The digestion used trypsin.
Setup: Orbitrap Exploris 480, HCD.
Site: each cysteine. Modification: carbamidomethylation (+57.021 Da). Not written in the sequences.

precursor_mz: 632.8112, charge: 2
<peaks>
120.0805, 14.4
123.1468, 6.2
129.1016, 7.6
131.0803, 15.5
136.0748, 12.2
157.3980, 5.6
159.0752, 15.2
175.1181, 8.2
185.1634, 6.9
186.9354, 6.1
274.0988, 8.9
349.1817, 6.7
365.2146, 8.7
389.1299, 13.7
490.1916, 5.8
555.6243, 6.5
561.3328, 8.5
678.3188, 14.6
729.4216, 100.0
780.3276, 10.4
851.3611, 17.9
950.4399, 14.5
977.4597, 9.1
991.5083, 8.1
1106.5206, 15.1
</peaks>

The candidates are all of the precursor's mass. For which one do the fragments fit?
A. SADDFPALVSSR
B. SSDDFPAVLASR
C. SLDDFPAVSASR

Chosen: A (SADDFPALVSSR).

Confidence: high, 99%
Fragment assignments: {"imm(F)": 120.0805, "a2": 131.0803, "b2": 159.0752, "y1": 175.1181, "b3": 274.0988, "y3": 349.1817, "y7^2": 365.2146, "b4": 389.1299, "y5": 561.3328, "y7": 729.4216, "y9": 991.5083}